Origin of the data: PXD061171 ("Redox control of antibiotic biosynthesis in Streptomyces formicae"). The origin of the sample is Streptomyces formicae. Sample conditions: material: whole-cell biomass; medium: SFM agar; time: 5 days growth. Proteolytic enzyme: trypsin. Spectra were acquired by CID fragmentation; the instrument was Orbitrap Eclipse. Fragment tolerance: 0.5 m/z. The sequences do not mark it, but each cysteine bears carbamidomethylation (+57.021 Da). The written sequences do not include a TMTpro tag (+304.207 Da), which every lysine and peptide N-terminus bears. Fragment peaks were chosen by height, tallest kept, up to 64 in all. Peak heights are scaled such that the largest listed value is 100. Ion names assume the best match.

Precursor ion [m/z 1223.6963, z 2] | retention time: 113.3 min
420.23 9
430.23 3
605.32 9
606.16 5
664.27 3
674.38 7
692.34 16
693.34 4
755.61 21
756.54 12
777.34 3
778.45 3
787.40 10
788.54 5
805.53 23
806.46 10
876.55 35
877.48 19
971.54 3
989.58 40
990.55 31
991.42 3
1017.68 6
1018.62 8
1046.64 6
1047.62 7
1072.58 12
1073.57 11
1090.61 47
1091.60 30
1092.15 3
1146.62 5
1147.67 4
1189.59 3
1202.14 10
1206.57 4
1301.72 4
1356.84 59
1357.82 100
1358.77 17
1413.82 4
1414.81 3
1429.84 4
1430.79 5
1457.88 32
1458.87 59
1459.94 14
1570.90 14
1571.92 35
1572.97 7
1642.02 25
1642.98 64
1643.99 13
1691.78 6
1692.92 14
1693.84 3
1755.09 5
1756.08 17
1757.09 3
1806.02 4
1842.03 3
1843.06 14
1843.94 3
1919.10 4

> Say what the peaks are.
y4: 430.23
y7: 755.61
y9: 1017.68
y10: 1146.62
y12: 1356.84
y13: 1457.88
y14: 1570.90
y15: 1642.02
y16: 1755.09
y17: 1842.03
b1: 420.23
b3: 605.32
b4: 692.34
b5: 805.53
b6: 876.55
b7: 989.58
b8: 1090.61
b11: 1429.84
b13: 1691.78
b4-H2O: 674.38
b5-H2O: 787.40
b7-H2O: 971.54
b8-H2O: 1072.58
a4: 664.27
b4 13C: 693.34
y7 13C: 756.54
b5 13C: 806.46
b6 13C: 877.48
b7 13C: 990.55
b8 13C: 1091.60
y10 13C: 1147.67

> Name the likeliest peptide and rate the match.
#1 DGQSIALTPLEFDLLVALAR (prob. 0.99)

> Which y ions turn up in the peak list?
y4, y7, y9, y10, y12, y13, y14, y15, y16 and y17.

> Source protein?
DNA-binding response regulator MtrA (mtrA, A0ABY3WS46), residues 149 to 168; number of other genes with the same peptide: 1.

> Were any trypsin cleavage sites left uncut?
No missed cleavages.

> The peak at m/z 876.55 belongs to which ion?
m/z 876.55 is labelled b6, which refers to the first 6 residues (DGQSIA), charge 1+.